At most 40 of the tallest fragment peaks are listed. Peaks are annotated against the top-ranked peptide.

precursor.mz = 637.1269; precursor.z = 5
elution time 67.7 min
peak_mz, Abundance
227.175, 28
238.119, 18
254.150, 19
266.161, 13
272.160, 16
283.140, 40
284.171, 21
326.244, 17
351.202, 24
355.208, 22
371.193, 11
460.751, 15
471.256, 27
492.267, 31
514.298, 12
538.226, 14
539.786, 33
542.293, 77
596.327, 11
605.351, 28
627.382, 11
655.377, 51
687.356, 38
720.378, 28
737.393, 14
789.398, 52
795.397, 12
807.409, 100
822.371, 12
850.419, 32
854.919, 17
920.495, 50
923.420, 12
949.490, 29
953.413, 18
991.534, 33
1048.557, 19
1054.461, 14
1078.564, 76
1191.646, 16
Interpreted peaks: [(254.150, "internal-ALS-H2O"), (266.161, "y2-H2O"), (272.160, "internal-ALS"), (283.140, "internal-PNA"), (284.171, "y2"), (355.208, "y3"), (371.193, "internal-ADAL"), (460.751, "y8 2+"), (471.256, "b4"), (492.267, "y4"), (514.298, "a5"), (539.786, "y10 2+"), (542.293, "b5"), (596.327, "y11 2+"), (605.351, "y5"), (627.382, "a6"), (655.377, "b6"), (720.378, "y6"), (737.393, "y14 2+"), (789.398, "b15 2+"), (807.409, "y7"), (854.919, "b16 2+"), (920.495, "y8"), (991.534, "y9"), (1078.564, "y10"), (1191.646, "y11")]
Best match: [Carbamidomethyl]-KVADALTNAVAHVDDMPNALSALSDLHAHK
How sure: medium, 70%

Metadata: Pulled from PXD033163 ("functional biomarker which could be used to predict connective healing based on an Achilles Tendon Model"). The sample originates from Homo sapiens. Sample details: material: Achilles tendon biopsy; clinical group: acute Achilles tendon rupture; method: C18 nanoLC, Q Exactive HF, data-dependent HCD. The proteins were cleaved with trypsin. Frag. method: HCD.